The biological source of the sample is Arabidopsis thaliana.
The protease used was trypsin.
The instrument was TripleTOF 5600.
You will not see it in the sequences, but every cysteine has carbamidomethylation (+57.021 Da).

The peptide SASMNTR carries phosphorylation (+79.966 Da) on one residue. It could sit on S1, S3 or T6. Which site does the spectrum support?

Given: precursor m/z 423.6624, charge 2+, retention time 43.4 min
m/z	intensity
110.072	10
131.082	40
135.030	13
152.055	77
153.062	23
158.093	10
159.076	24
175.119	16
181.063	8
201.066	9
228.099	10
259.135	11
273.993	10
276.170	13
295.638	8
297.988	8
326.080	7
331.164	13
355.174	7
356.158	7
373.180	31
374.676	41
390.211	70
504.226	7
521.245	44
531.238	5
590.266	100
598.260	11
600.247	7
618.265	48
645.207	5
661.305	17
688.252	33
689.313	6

A fit to b2 at 159.076 and y5 at 688.252 is obtained with S3 and not with S1. There is a fit between y2 at 276.170, y3 at 390.211 and y4 at 521.245 and S3, and none between y2 at 276.170, y3 at 390.211 and y4 at 521.245 and T6. Localized to S3: SAS[+79.9663]MNTR.

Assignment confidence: confident
Labelled peaks: a2 (131.082) | y1-NH3 (158.093) | b2 (159.076) | y1 (175.119) | b3-H3PO4 (228.099) | y2-NH3 (259.135) | y2 (276.170) | y5-H3PO4^2 (295.638) | b3 (326.080) | y6-H3PO4^2 (331.164) | y3-NH3 (373.180) | precursor-H3PO4^2 (374.676) | y3 (390.211) | y4-NH3 (504.226) | y4 (521.245) | y5-H3PO4 (590.266) | y6-H3PO4 (661.305) | y5 (688.252)